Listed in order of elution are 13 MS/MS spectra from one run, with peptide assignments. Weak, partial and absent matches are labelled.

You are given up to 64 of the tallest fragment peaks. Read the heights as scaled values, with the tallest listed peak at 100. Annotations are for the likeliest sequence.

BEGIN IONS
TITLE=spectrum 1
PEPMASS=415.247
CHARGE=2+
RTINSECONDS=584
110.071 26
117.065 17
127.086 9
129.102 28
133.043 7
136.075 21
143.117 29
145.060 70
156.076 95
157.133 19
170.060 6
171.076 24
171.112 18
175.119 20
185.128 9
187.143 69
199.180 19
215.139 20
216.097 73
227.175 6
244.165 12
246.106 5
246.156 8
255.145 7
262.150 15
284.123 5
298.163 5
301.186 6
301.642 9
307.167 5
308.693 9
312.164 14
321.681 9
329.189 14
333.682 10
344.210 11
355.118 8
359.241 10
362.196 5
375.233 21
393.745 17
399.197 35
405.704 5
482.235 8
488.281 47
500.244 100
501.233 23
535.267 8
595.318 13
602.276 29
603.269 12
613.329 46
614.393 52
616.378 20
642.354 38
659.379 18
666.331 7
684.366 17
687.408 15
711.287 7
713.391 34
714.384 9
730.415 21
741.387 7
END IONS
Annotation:
m/z 175.119: y(1) +R
m/z 246.156: y(2) +A
m/z 359.241: y(3) +I
m/z 488.281: y(4) +E
m/z 659.379: y(5) +K(carb)
m/z 730.415: y(6) +A
m/z 171.112: b(2) +VA
m/z 642.354: y(5)-NH3
m/z 321.681: y(5)-NH3++
m/z 713.391: y(6)-NH3
m/z 143.117: a(2)
Putative peptide: VAK(carb)EIAR
Posterior probability: 90%
Other candidates: nothing close

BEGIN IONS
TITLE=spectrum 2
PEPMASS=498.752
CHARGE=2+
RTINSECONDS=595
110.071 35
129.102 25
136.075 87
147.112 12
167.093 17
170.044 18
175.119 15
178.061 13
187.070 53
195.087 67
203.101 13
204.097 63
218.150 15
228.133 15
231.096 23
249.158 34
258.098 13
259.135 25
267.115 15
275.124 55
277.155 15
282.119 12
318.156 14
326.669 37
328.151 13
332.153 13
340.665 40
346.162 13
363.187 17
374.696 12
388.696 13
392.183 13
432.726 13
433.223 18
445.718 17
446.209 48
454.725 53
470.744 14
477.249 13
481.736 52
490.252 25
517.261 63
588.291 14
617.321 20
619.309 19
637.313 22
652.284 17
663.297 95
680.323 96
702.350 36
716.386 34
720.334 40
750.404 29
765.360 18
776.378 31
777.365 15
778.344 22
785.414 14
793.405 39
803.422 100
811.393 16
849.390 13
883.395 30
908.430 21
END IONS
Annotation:
m/z 204.097: y(2) +NA
m/z 275.124: b(2) +HH
m/z 346.162: b(3) +A
m/z 517.261: b(4) +K(carb)
m/z 259.135: b(4)++
m/z 680.323: b(5) +Y
m/z 340.665: b(5)++
m/z 793.405: b(6) +L
m/z 187.070: y(2)-NH3
m/z 328.151: b(3)-H2O
m/z 663.297: b(5)-NH3
m/z 332.153: b(5)-NH3++
m/z 776.378: b(6)-NH3
m/z 388.696: b(6)-NH3++
m/z 445.718: b(7)-NH3++
m/z 110.071: imm H
m/z 136.075: imm Y
Putative peptide: HHAK(carb)YLNA
Posterior probability: 90%
Other candidates: nothing close

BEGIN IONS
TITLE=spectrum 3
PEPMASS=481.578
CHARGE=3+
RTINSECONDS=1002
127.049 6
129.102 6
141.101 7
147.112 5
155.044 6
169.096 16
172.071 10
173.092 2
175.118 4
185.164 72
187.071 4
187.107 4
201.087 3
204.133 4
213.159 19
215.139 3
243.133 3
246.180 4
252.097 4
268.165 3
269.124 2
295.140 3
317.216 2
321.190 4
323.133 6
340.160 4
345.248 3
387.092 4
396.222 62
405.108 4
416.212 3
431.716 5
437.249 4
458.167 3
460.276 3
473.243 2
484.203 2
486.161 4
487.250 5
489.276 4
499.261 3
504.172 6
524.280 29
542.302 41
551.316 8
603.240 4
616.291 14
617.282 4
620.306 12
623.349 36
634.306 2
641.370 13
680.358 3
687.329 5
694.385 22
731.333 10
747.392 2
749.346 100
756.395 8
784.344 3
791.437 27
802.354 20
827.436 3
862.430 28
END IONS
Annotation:
m/z 175.118: y(1) +R
m/z 542.302: y(5)
m/z 641.370: y(6) +V
m/z 321.190: y(6)++
m/z 756.395: y(7) +D
m/z 827.436: y(8) +A
m/z 416.212: b(4)
m/z 487.250: b(5) +A
m/z 616.291: b(6) +E
m/z 687.329: b(7) +A
m/z 802.354: b(8) +D
m/z 784.344: b(8)-H2O
Putative peptide: KATDAEADVAS(-h2o)LNR
Posterior probability: 65%
Other candidates: nothing close

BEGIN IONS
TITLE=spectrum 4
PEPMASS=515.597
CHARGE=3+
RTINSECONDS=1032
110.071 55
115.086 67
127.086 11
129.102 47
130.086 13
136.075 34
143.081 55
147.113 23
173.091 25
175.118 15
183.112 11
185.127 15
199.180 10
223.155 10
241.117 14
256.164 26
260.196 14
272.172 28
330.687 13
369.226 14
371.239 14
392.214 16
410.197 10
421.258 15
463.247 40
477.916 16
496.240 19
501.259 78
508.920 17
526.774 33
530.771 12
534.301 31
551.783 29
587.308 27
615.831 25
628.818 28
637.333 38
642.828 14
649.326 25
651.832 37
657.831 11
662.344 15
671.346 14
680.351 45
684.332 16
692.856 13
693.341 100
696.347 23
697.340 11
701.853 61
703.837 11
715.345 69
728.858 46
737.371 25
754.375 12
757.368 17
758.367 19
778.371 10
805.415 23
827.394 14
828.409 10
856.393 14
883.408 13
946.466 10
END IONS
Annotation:
m/z 175.118: y(1) +R
m/z 272.172: y(2) +P
m/z 371.239: y(3) +V
m/z 534.301: y(4) +Y
m/z 649.326: y(5) +D
m/z 778.371: y(6) +E
m/z 946.466: y(8) +PA
m/z 551.783: y(9)++ +R
m/z 637.333: y(10)++ +K(carb)
m/z 701.853: y(11)++ +E
m/z 737.371: y(12)++ +A
m/z 143.081: b(2) +AA
m/z 628.818: y(10)-NH3++
m/z 692.856: y(11)-H2O++
m/z 693.341: y(11)-NH3++
m/z 728.858: y(12)-NH3++
m/z 115.086: a(2)
m/z 136.075: imm Y
Putative peptide: AAEK(carb)RPAEDYVPR
Posterior probability: 90%
Other candidates: nothing close

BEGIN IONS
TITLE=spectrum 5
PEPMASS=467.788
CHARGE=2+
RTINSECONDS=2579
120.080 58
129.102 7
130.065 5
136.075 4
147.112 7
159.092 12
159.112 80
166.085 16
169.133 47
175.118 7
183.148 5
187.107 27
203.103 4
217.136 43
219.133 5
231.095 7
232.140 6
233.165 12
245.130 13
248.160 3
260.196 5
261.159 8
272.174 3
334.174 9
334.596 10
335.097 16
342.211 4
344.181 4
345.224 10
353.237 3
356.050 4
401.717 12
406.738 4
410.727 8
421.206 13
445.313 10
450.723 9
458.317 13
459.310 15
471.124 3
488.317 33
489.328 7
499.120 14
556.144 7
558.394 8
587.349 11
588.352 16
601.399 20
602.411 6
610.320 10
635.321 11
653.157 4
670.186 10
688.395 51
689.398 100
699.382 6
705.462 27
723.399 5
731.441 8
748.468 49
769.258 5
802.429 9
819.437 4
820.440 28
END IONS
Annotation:
m/z 147.112: y(1) +K
m/z 260.196: y(2) +I
m/z 488.317: y(4) +GK(carb)
m/z 601.399: y(5) +L
m/z 748.468: y(6) +F
m/z 187.107: b(2) +SV
m/z 334.174: b(3) +F
m/z 129.102: y(1)-H2O
m/z 731.441: y(6)-NH3
m/z 159.112: a(2)
m/z 342.211: internal LGK(carb)
m/z 120.080: imm F
Putative peptide: SVFLGK(carb)IK
Posterior probability: 90%
Other candidates: nothing close

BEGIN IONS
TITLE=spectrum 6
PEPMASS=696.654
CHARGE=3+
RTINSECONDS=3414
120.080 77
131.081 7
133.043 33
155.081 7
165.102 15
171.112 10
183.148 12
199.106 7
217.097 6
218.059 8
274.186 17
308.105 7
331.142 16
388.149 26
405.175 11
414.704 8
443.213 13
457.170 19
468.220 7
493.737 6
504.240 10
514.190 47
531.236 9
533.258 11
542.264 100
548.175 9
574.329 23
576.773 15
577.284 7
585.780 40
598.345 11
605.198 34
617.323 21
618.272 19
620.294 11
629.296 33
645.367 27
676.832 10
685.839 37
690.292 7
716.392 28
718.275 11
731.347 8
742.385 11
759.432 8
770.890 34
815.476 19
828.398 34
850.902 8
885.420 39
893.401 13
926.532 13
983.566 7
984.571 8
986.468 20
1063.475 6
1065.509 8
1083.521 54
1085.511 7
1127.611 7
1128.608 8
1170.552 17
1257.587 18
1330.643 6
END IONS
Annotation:
m/z 531.236: y(4)
m/z 731.347: y(6) +LS
m/z 828.398: y(7) +P
m/z 414.704: y(7)++
m/z 885.420: y(8) +G
m/z 443.213: y(8)++
m/z 986.468: y(9) +T
m/z 493.737: y(9)++
m/z 1083.521: y(10) +P
m/z 542.264: y(10)++
m/z 1170.552: y(11) +S
m/z 585.780: y(11)++
m/z 1257.587: y(12) +S
m/z 629.296: y(12)++
m/z 685.839: y(13)++ +L
m/z 742.385: y(14)++ +L
m/z 770.890: y(15)++ +G
m/z 850.902: y(16)++ +C(cam)
m/z 388.149: b(3) +(pyro)-EEF
m/z 548.175: b(4) +C(cam)
m/z 605.198: b(5) +G
m/z 1065.509: y(10)-H2O
m/z 533.258: y(10)-H2O++
m/z 576.773: y(11)-H2O++
m/z 620.294: y(12)-H2O++
m/z 676.832: y(13)-H2O++
m/z 155.081: internal GP
m/z 171.112: internal GL
m/z 199.106: internal PT
m/z 218.059: internal C(cam)G
m/z 308.105: internal FC(cam)
m/z 331.142: internal C(cam)GL
m/z 120.080: imm F
m/z 133.043: imm C(cam)
Putative peptide: (pyro)-EEFC(cam)GLLSSPTGPLSSC(cam)HK
Posterior probability: 75%
Other candidates: nothing close

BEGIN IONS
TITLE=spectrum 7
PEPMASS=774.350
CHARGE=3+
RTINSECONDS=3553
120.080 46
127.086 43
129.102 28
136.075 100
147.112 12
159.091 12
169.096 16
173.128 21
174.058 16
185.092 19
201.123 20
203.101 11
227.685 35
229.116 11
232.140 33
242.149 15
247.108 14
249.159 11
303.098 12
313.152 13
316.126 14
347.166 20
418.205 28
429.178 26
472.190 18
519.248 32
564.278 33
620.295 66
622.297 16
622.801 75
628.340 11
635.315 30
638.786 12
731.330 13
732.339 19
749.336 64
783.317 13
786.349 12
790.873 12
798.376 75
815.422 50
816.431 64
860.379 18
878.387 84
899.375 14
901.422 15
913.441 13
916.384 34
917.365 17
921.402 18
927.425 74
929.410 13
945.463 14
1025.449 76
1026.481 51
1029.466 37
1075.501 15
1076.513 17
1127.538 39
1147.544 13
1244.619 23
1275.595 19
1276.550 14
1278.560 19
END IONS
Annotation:
m/z 147.112: y(1) +K
m/z 564.278: y(5)
m/z 635.315: y(6) +A
m/z 798.376: y(7) +Y
m/z 927.425: y(8) +E
m/z 1026.481: y(9) +V
m/z 1127.538: y(10) +T
m/z 316.126: b(2) +WE
m/z 917.365: b(8)
m/z 129.102: y(1)-H2O
m/z 1276.550: b(11)-H2O
m/z 242.149: internal GAI
m/z 136.075: imm Y
m/z 159.091: imm W
Putative peptide: WEEQ(deam)SQGAIYTVEYAC(cam)SAVK isolated at M+1
Posterior probability: 40%
Other candidates: WEEQSQ(deam)GAIYTVEYAC(cam)SAVK isolated at M+1 (prob. 40%); WEEQSQGAIYTVEYAC(cam)SAVK isolated at M+2 (prob. 10%)
Deamidation and a 13C precursor both add about 1 Da.

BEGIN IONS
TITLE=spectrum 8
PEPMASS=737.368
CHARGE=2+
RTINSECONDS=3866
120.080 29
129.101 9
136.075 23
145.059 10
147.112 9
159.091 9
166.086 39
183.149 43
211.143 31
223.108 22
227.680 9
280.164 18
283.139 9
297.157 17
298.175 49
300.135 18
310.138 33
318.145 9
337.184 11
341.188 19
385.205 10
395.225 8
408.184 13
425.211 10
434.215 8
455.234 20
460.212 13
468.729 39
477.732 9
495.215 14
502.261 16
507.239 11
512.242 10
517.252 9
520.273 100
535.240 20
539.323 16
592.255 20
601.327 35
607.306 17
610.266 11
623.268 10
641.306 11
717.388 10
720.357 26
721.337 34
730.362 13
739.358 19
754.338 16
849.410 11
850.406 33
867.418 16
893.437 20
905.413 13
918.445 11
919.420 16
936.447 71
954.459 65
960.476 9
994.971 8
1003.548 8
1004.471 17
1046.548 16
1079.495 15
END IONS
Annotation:
m/z 166.086: y(1) +F
m/z 223.108: y(2) +G
m/z 310.138: y(3) +S
m/z 520.273: y(5) +PL
m/z 607.306: y(6) +S
m/z 297.157: b(3) +QPA
m/z 425.211: b(4) +Q
m/z 512.242: b(5) +S
m/z 754.338: b(7) +QN
m/z 867.418: b(8) +L
m/z 954.459: b(9) +S
m/z 502.261: y(5)-H2O
m/z 408.184: b(4)-NH3
m/z 495.215: b(5)-NH3
m/z 623.268: b(6)-NH3
m/z 849.410: b(8)-H2O
m/z 850.406: b(8)-NH3
m/z 936.447: b(9)-H2O
m/z 145.059: internal SG
m/z 183.149: internal PL-CO
m/z 211.143: internal PL
m/z 280.164: internal LSP-H2O
m/z 298.175: internal LSP
m/z 385.205: internal SPLS
m/z 120.080: imm F
Putative peptide: QPAQSQNLSPLSGF
Posterior probability: 99%
Other candidates: nothing close

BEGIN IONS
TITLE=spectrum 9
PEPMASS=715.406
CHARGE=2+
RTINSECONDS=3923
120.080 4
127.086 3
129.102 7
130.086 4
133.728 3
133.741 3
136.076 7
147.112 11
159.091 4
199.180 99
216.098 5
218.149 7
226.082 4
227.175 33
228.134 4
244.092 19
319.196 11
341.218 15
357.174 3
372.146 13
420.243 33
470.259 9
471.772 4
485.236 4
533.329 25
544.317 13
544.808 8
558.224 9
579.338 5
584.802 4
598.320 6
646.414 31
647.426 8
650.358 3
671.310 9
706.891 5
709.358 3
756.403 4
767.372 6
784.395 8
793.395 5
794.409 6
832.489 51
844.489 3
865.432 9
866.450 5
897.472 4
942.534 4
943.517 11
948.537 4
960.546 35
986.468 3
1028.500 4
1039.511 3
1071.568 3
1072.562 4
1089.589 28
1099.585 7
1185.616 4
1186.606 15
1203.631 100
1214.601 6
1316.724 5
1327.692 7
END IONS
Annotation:
m/z 147.112: y(1) +K
m/z 218.149: y(2) +A
m/z 319.196: y(3) +T
m/z 420.243: y(4) +T
m/z 533.329: y(5) +L
m/z 646.414: y(6) +L
m/z 832.489: y(7) +W
m/z 960.546: y(8) +Q
m/z 1089.589: y(9) +E
m/z 1203.631: y(10) +N
m/z 1316.724: y(11) +I
m/z 227.175: b(2) +LI
m/z 341.218: b(3) +N
m/z 470.259: b(4) +E
m/z 598.320: b(5) +Q
m/z 784.395: b(6) +W
m/z 897.472: b(7) +L
m/z 129.102: y(1)-H2O
m/z 130.086: y(1)-NH3
m/z 942.534: y(8)-H2O
m/z 943.517: y(8)-NH3
m/z 471.772: y(8)-H2O++
m/z 1072.562: y(9)-NH3
m/z 1185.616: y(10)-H2O
m/z 1186.606: y(10)-NH3
m/z 767.372: b(6)-NH3
m/z 199.180: a(2)
m/z 756.403: a(6)
m/z 706.891: precursor-NH3++
m/z 216.098: internal NE-CO
m/z 226.082: internal NE-H2O
m/z 228.134: internal IN
m/z 244.092: internal NE
m/z 357.174: internal INE
m/z 485.236: internal INEQ
m/z 558.224: internal NEQW
m/z 159.091: imm W
Putative peptide: LINEQWLLTTAK
Posterior probability: 99%
Other candidates: nothing close

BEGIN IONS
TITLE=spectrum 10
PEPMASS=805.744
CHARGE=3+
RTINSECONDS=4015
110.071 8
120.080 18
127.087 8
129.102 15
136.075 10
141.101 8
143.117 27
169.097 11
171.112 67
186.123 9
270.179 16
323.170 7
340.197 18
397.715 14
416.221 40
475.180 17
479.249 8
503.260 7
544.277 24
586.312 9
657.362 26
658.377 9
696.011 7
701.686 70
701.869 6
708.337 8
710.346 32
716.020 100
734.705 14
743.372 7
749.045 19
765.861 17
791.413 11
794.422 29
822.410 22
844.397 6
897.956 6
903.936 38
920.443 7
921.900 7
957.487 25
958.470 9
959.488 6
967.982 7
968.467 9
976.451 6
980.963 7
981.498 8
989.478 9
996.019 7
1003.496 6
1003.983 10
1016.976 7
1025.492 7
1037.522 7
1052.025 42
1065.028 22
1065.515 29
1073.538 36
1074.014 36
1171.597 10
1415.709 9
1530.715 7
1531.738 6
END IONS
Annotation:
m/z 416.221: y(4)
m/z 544.277: y(5) +Q
m/z 657.362: y(6) +L
m/z 794.422: y(7) +H
m/z 397.715: y(7)++
m/z 957.487: y(8) +Y
m/z 479.249: y(8)++
m/z 586.312: y(10)++ +TI
m/z 1415.709: y(12) +ED
m/z 708.337: y(12)++
m/z 1530.715: y(13) +D
m/z 765.861: y(13)++
m/z 822.410: y(14)++ +L
m/z 903.936: y(15)++ +Y
m/z 989.478: y(16)++ +K(carb)
m/z 1073.538: y(18)++ +PA
m/z 716.020: y(18)+++
m/z 749.045: y(19)+++ +V
m/z 171.112: b(2) +AV
m/z 270.179: b(3) +V
m/z 980.963: y(16)-NH3++
m/z 1065.028: y(18)-NH3++
m/z 143.117: a(2)
m/z 141.101: internal PA-CO
m/z 169.097: internal PA
m/z 340.197: internal PAK(carb)
m/z 503.260: internal PAK(carb)Y
m/z 110.071: imm H
m/z 136.075: imm Y
Putative peptide: AVVPAK(carb)YLDEDTIYHLQPSGR
Posterior probability: 85%
Other candidates: nothing close

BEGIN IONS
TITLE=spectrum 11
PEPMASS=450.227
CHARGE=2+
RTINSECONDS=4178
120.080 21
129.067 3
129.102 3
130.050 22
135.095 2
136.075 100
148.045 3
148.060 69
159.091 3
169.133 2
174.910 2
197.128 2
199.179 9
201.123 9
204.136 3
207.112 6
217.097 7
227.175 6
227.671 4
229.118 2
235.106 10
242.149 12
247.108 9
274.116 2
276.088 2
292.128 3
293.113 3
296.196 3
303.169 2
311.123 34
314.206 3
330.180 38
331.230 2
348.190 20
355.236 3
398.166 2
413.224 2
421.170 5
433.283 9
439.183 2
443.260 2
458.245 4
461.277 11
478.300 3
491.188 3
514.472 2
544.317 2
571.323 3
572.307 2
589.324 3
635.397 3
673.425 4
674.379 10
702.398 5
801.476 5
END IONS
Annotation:
m/z 148.060: y(1) +E
m/z 311.123: y(2) +Y
m/z 439.183: y(3) +Q
m/z 235.106: b(2) +FS
m/z 348.190: b(3) +L
m/z 461.277: b(4) +L
m/z 589.324: b(5) +Q
m/z 130.050: y(1)-H2O
m/z 293.113: y(2)-H2O
m/z 421.170: y(3)-H2O
m/z 217.097: b(2)-H2O
m/z 330.180: b(3)-H2O
m/z 443.260: b(4)-H2O
m/z 571.323: b(5)-H2O
m/z 572.307: b(5)-NH3
m/z 207.112: a(2)
m/z 199.179: internal LL-CO
m/z 201.123: internal SL
m/z 227.175: internal LL
m/z 242.149: internal LQ
m/z 292.128: internal QY
m/z 296.196: internal SLL-H2O
m/z 314.206: internal SLL
m/z 355.236: internal LLQ
m/z 120.080: imm F
m/z 136.075: imm Y
Putative peptide: FSLLQYE
Posterior probability: 95%
Other candidates: nothing close

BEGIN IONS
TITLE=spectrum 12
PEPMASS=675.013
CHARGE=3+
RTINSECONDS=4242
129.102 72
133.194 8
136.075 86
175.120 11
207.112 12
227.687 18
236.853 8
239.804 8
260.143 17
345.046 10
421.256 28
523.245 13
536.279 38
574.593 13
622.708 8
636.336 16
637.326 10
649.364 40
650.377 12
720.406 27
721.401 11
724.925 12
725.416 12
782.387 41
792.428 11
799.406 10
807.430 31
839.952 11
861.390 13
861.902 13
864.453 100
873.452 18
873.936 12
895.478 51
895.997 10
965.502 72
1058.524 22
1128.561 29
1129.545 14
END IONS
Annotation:
m/z 175.120: y(1) +R
m/z 421.256: y(3) +FV
m/z 536.279: y(4) +D
m/z 649.364: y(5) +L
m/z 720.406: y(6) +A
m/z 807.430: y(7) +S
m/z 864.453: y(8) +G
m/z 965.502: y(9) +T
m/z 1128.561: y(10) +Y
m/z 260.143: b(2) +MK
m/z 782.387: b(8)
m/z 895.478: b(9) +L
m/z 1058.524: b(10) +Y
m/z 873.452: y(17)-H2O++
m/z 873.936: y(17)-NH3++
m/z 136.075: imm Y
Putative peptide: MKPLD(-h2o)GSALYTGSALDFVR
Posterior probability: 45%
Other candidates: MKPLDGS(-h2o)ALYTGSALDFVR (prob. 40%)
The doubt is over which residue is modified.

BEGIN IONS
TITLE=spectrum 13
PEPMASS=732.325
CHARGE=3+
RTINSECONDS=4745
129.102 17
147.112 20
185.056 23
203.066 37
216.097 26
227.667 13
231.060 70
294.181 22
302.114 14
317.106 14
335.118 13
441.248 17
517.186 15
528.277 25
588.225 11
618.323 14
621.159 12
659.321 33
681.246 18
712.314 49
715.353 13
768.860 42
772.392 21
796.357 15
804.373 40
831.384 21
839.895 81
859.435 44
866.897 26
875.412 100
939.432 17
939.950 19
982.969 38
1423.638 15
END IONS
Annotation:
m/z 147.112: y(1) +K
m/z 294.181: y(2) +F
m/z 441.248: y(3) +F
m/z 528.277: y(4) +S
m/z 659.321: y(5) +M
m/z 772.392: y(6) +I
m/z 859.435: y(7) +S
m/z 1423.638: y(12)
m/z 712.314: y(12)++
m/z 768.860: y(13)++ +I
m/z 804.373: y(14)++ +A
m/z 839.895: y(15)++ +A
m/z 875.412: y(16)++ +A
m/z 939.432: y(17)++ +Q
m/z 982.969: y(18)++ +S
m/z 231.060: b(2) +DD
m/z 517.186: b(5) +SQA
m/z 588.225: b(6) +A
m/z 129.102: y(1)-H2O
m/z 831.384: y(15)-NH3++
m/z 866.897: y(16)-NH3++
m/z 203.066: a(2)
m/z 216.097: internal SQ
Putative peptide: DDSQAAAIAENNNSIMSFFK, carrying a sodium ion in place of a proton (+21.982 Da) at an undetermined site
Posterior probability: 90%
Other candidates: nothing close

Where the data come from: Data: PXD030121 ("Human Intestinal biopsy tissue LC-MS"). Taxon: Homo sapiens. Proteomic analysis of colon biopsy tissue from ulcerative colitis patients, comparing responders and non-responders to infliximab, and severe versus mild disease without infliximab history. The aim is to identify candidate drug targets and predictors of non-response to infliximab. Conditions of this sample: material: colon biopsy tissue; clinical group: severe ulcerative colitis; treatment: none (no infliximab history). Protease for the digest: trypsin. Data were collected with HCD fragmentation on Orbitrap Exploris 480.